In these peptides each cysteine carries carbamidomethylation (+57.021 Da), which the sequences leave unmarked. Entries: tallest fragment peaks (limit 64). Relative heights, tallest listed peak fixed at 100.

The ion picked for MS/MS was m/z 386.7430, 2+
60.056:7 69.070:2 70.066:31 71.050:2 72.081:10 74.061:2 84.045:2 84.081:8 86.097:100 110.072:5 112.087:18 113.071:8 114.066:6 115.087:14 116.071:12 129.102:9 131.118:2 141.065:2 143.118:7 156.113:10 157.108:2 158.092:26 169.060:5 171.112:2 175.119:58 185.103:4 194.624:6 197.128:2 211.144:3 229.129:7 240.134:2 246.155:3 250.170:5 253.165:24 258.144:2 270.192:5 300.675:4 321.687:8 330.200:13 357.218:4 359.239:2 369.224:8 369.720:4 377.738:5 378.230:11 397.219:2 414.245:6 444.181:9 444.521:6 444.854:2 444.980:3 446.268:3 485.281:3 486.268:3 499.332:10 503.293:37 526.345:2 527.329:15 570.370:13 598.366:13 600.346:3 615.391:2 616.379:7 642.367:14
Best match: IRGSLAR [almost certain]
PTMs: none
Elemental formula: C32H61N13O9
Mass error: -0.1 ppm
Intensity explained: 65%
Bonds covered: 6 of 6
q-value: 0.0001
Species: Homo sapiens
Neutral mass: 771.471 Da
Residues whose order the peaks leave open: none
Annotated peaks: L/I immonium = 86.097, y1+ = 175.119, y5+ = 503.293, y1-NH3+ = 158.092, b2-NH3+ = 253.165, R-NH3 immonium = 112.087, b5+ = 527.329, y6-NH3+ = 642.367, y6++ = 330.200, b6+ = 598.366, a6+ = 570.370, parent-NH3++ = 378.230, a5+ = 499.332, y6-NH3++ = 321.687, y2-NH3+ = 229.129, b4+ = 414.245, b2+ = 270.192, parent-H2O++ = 377.738, y4+ = 446.268, y2+ = 246.155, y5-H2O+ = 485.281, y5-NH3+ = 486.268, internal-GSL-H2O = 240.134, y3+ = 359.239, internal-GSL = 258.144, y1-H2O+ = 157.108, b4-NH3+ = 397.219

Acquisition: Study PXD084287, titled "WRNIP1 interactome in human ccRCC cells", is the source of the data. The origin of the sample is Homo sapiens. MG132-treated (6 h) 786-O cells lysed in NETN buffer; anti-WRNIP1 immunoprecipitation with protein A/G beads; SDS-PAGE, in-gel trypsin digestion; nanoLC (EASY-nLC 1000) on Q Exactive. Sample conditions: strain: 786-O; material: cell lysate immunoprecipitate; health: clear cell renal cell carcinoma; treatment: MG132; time: 6 h; extract: anti-WRNIP1 immunoprecipitation. The protease used was trypsin. Spectra were acquired by HCD fragmentation; the instrument was Q Exactive HF.